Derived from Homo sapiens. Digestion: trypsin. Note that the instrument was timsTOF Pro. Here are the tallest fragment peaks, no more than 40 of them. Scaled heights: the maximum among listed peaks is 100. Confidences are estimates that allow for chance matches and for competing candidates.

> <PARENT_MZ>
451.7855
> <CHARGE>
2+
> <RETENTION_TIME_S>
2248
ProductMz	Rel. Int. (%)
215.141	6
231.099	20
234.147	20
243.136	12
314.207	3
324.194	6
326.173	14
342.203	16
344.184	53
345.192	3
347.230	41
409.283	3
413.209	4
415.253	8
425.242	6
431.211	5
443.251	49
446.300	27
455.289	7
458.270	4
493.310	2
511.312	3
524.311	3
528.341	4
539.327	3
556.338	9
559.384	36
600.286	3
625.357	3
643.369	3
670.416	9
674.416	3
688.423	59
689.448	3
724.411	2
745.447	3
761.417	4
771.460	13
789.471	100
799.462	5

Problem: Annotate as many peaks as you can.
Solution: 789.47 is y7, 688.42 is y6, 344.18 is b3, 443.25 is int(TELV), 347.23 is y3, 559.38 is y5, 446.30 is y4, 231.10 is int(TE), 234.15 is y2, 342.20 is int(ELV), 326.17 is b3-H2O, 771.46 is y7-H2O, 243.14 is int(EL), 670.42 is y6-H2O, 556.34 is b5, 455.29 is int(ELVI), 324.19 is int(ELV-H2O), 215.14 is b2, 528.34 is a5

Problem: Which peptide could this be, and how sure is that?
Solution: ITELVISK, very high

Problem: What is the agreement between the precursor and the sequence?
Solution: m/z (calc) = 451.7815; error = +8.9 ppm.

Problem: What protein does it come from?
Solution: Synapsin-2 (SYN2, Q92777), residues 406 to 413.